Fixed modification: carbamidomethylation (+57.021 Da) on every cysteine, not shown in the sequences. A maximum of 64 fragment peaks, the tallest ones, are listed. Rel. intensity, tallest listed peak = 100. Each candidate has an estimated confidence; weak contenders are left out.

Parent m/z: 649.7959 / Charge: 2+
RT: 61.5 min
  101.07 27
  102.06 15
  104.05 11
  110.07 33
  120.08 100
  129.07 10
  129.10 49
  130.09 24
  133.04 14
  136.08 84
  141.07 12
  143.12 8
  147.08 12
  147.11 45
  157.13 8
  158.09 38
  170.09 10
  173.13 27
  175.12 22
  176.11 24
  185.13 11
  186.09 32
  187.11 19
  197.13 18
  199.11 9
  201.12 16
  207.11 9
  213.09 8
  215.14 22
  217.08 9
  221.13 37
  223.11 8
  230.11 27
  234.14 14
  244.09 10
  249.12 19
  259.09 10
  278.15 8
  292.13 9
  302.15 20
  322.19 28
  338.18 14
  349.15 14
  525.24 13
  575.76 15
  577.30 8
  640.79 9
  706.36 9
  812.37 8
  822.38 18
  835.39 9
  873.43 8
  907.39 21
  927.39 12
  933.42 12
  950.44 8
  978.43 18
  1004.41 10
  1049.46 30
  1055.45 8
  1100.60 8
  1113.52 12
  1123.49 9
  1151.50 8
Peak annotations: y1 147.11 | y2 278.15 | y5 577.30 | y7 822.38 | y8 950.44 | y9 1113.52 | b2 186.09 | b3 349.15 | y1-H2O 129.10 | y1-NH3 130.09 | y8-NH3 933.42 | b9-NH3 1004.41 | a2 158.09 | precursor-H2O^2 640.79 | immonium Q 101.07 | immonium M 104.05 | immonium Y 136.08
Possible peptides: {"NAYQNMDALMK": "99%"}
Mods: none; Molecular formula: C54H87N15O18S2; Error: -1.7 ppm; Explained intensity: 34%; Cleavages seen: 6 of 10; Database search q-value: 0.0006; Taxon: Giardia intestinalis; Observed mass: 1297.577 Da

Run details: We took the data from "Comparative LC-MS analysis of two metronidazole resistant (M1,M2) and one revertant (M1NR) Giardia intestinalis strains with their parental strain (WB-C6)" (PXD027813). Sample origin: Giardia lamblia ATCC 50803. Recorded for this sample: material: trophozoite cells; medium: TYI-S-33; strain: WB-C6; genotype: parental, metronidazole sensitive. The proteins underwent trypsin digestion. Instrument = Q Exactive Plus; fragmentation = HCD.